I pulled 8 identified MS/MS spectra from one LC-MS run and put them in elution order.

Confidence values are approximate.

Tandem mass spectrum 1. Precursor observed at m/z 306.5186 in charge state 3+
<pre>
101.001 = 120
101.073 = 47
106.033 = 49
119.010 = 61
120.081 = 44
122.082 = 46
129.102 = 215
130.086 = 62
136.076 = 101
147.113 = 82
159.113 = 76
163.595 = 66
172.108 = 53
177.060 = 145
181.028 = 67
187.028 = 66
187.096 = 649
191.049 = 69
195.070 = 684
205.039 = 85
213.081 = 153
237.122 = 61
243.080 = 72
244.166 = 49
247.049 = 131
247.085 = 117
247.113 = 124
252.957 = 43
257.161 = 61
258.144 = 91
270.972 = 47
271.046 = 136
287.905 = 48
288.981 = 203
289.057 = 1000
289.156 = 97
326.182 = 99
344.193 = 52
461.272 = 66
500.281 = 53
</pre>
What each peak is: 147.113 is y1, 461.272 is y4, 257.161 is b3, 344.193 is b4, 129.102 is y1-H2O, 130.086 is y1-NH3, 258.144 is y2-NH3, 120.081 is b3-H2O++, 326.182 is b4-H2O, 163.595 is b4-H2O++
What it could be:
1. KGASLSVQK	90%
Calculated mass: 916.5342 Da | Mass error: -0.2 ppm | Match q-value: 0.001 | Protein's organism: Salmo salar | Neutral mass: 916.534 Da | Residues whose order the peaks leave open: K1-A3, S6-Q8

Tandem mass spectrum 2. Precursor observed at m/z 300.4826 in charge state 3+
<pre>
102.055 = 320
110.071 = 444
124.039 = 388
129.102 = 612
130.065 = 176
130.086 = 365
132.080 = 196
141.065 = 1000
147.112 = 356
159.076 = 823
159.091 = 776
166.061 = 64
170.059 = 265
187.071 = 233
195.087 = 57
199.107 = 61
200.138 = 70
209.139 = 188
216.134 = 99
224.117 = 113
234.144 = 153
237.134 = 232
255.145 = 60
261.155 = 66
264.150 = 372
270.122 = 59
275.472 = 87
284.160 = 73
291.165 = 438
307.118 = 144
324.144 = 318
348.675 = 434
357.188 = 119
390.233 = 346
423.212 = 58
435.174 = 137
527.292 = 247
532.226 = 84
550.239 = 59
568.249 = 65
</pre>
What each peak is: 147.112 is y1, 234.144 is y2, 291.165 is y3, 390.233 is y4, 527.292 is y5, 264.150 is y5++, 357.188 is y6++, 187.071 is b2, 129.102 is y1-H2O, 130.086 is y1-NH3, 216.134 is y2-H2O, 255.145 is y5-H2O++, 348.675 is y6-NH3++, 159.076 is a2, 209.139 is int. HV-CO, 237.134 is int. HV, 324.144 is int. WH, 423.212 is int. WHV, 102.055 is E immonium, 110.071 is H immonium, 159.091 is W immonium
What it could be:
1. GEWHVGSK	99%
Calculated mass: 898.4297 Da | Mass error: -4.2 ppm | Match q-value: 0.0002 | Protein's organism: Salmo salar | Neutral mass: 898.426 Da | Residues whose order the peaks leave open: G1-E2

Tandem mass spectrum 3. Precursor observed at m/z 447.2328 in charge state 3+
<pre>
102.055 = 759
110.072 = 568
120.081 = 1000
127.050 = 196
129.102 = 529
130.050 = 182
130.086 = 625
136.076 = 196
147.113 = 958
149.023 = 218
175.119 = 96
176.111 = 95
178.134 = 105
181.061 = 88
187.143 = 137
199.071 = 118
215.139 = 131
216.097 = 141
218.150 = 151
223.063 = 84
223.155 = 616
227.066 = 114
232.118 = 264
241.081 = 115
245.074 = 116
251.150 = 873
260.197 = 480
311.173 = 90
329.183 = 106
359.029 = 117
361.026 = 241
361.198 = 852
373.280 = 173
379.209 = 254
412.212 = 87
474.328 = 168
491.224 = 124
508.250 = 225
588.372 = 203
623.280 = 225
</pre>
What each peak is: 147.113 is y1, 260.197 is y2, 373.280 is y3, 187.143 is y3++, 474.328 is y4, 588.372 is y5, 251.150 is b2, 379.209 is b3, 508.250 is b4, 623.280 is b5, 129.102 is y1-H2O, 130.086 is y1-NH3, 361.198 is b3-H2O, 491.224 is b4-NH3, 223.155 is a2, 215.139 is int. TL, 216.097 is int. NT, 311.173 is int. NTL-H2O, 329.183 is int. NTL, 102.055 is E immonium, 110.072 is H immonium
What it could be:
1. HIQEDENTLIK	99%
Calculated mass: 1338.6779 Da | Mass error: -1.0 ppm | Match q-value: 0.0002 | Protein's organism: Salmo salar | Neutral mass: 1338.677 Da | Residues whose order the peaks leave open: H1-I2

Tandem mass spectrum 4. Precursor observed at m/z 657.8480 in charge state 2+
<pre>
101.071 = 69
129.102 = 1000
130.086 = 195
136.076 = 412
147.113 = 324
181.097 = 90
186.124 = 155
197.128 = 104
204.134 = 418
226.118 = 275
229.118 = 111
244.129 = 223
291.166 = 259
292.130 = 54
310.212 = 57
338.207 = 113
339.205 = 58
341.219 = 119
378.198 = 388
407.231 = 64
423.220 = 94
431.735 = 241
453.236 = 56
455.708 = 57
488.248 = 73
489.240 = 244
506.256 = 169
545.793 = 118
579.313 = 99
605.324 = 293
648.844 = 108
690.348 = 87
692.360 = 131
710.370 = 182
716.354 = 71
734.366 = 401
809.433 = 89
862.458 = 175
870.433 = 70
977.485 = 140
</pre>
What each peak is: 147.113 is y1, 204.134 is y2, 291.166 is y3, 378.198 is y4, 506.256 is y5, 605.324 is y6, 734.366 is y7, 862.458 is y8, 431.735 is y8++, 977.485 is y9, 545.793 is y10++, 338.207 is b3, 453.236 is b4, 710.370 is b6, 809.433 is b7, 129.102 is y1-H2O, 130.086 is y1-NH3, 186.124 is y2-H2O, 488.248 is y5-H2O, 716.354 is y7-H2O, 423.220 is y8-NH3++, 692.360 is b6-H2O, 197.128 is a2, 310.212 is a3, 648.844 is parent-H2O++, 229.118 is int. LD, 244.129 is int. DK, 101.071 is Q immonium
What it could be:
1. [Gln->pyro-Glu]-QLLDKEVQSSGK	99%
Calculated mass: 1313.6827 Da | Mass error: -0.9 ppm | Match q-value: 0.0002 | Protein's organism: Salmo salar | Neutral mass: 1313.681 Da | Residues whose order the peaks leave open: Q1-L2

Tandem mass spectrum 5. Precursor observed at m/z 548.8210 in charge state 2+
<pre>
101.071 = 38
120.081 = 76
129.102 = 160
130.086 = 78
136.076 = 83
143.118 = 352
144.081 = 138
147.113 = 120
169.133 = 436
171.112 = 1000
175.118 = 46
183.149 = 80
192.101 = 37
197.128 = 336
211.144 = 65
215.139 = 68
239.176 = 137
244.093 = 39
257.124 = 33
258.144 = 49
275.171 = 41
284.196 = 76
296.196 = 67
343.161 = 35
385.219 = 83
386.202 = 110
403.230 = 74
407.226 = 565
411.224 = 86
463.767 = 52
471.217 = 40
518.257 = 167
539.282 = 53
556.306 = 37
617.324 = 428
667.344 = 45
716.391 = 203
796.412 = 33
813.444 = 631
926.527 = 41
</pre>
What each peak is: 147.113 is y1, 275.171 is y2, 403.230 is y3, 518.257 is y4, 617.324 is y5, 716.391 is y6, 813.444 is y7, 407.226 is y7++, 926.527 is y8, 463.767 is y8++, 171.112 is b2, 284.196 is b3, 129.102 is y1-H2O, 130.086 is y1-NH3, 258.144 is y2-NH3, 385.219 is y3-H2O, 386.202 is y3-NH3, 796.412 is y7-NH3, 143.118 is a2, 169.133 is int. PV-CO, 183.149 is int. LP-CO, 197.128 is int. PV, 211.144 is int. LP, 244.093 is int. DQ, 257.124 is int. QQ, 296.196 is int. PVV, 343.161 is int. VDQ, 411.224 is int. PVVD, 471.217 is int. VDQQ, 539.282 is int. PVVDQ, 667.344 is int. PVVDQQ, 101.071 is Q immonium
What it could be:
1. VALPVVDQQK	99%
Calculated mass: 1095.6288 Da | Mass error: -1.2 ppm | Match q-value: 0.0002 | Protein's organism: Salmo salar | Neutral mass: 1095.627 Da | Residues whose order the peaks leave open: V1-A2

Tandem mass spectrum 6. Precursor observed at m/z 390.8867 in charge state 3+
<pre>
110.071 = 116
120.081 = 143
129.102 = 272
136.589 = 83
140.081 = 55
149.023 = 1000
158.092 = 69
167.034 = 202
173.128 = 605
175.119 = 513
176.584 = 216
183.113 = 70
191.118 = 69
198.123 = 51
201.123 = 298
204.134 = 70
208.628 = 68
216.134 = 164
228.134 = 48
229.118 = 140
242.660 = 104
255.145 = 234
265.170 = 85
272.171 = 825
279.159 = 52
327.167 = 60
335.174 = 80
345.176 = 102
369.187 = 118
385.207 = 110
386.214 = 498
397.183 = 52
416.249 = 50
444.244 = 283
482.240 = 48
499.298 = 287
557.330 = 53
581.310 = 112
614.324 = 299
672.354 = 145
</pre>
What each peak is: 175.119 is y1, 272.171 is y2, 136.589 is y2++, 386.214 is y3, 499.298 is y4, 614.324 is y5, 216.134 is b2, 345.176 is b3, 444.244 is b4, 557.330 is b5, 672.354 is b6, 158.092 is y1-NH3, 255.145 is y2-NH3, 369.187 is y3-NH3, 198.123 is b2-H2O, 327.167 is b3-H2O, 416.249 is a4, 385.207 is parent-NH3+++, 201.123 is int. EV-CO, 228.134 is int. IN, 229.118 is int. EV
What it could be:
1. SKEVLDINPR	99%
Calculated mass: 1169.6404 Da | Mass error: -1.8 ppm | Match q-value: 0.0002 | Protein's organism: Salmo salar | Neutral mass: 1169.638 Da | Residues whose order the peaks leave open: S1-K2

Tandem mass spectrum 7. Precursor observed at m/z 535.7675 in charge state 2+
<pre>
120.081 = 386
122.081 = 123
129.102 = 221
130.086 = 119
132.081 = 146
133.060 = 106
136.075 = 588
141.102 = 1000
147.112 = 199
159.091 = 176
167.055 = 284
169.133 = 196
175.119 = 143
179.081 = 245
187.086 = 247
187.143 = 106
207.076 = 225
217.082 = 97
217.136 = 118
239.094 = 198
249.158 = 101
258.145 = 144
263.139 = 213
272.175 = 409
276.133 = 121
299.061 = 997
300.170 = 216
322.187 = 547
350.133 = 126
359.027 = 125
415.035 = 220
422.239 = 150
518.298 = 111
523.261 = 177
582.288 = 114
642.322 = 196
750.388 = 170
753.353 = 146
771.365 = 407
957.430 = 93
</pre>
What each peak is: 147.112 is y1, 422.239 is y3, 642.322 is y5, 771.365 is y6, 300.170 is b2, 129.102 is y1-H2O, 130.086 is y1-NH3, 258.145 is y2-NH3, 753.353 is y6-H2O, 272.175 is a2, 350.133 is int. EGY, 120.081 is F immonium, 136.075 is Y immonium, 159.091 is W immonium
What it could be:
1. LWEGYFQK	99%
Calculated mass: 1069.5233 Da | Mass error: -2.6 ppm | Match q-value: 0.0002 | Neutral mass: 1069.520 Da | Residues whose order the peaks leave open: L1-W2, G4-Y5, F6-Q7

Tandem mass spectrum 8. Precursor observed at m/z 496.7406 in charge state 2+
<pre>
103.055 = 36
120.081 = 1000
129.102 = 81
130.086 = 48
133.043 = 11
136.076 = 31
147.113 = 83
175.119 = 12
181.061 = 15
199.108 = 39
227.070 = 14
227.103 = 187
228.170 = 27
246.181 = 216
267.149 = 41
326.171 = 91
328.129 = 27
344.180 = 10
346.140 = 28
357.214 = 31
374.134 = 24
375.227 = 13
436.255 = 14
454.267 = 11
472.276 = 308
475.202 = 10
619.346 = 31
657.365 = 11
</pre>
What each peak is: 147.113 is y1, 246.181 is y2, 375.227 is y3, 472.276 is y4, 619.346 is y5, 374.134 is b3, 129.102 is y1-H2O, 130.086 is y1-NH3, 228.170 is y2-H2O, 357.214 is y3-H2O, 454.267 is y4-H2O, 346.140 is a3, 199.108 is int. PE-CO, 227.103 is int. PE, 326.171 is int. PEV, 120.081 is F immonium
What it could be:
1. [Gln->pyro-Glu]-QDFFPEVK	99%
Calculated mass: 991.4651 Da | Mass error: +1.6 ppm | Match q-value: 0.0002 | Protein's organism: Salmo salar | Neutral mass: 991.467 Da | Residues whose order the peaks leave open: Q1-F3

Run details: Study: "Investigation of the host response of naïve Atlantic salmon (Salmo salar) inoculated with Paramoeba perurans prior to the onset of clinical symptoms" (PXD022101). The specimen is from Salmo salar. The sample: material: blood serum. The peptides result from digestion with trypsin. Which instrument and fragmentation? Q Exactive and HCD.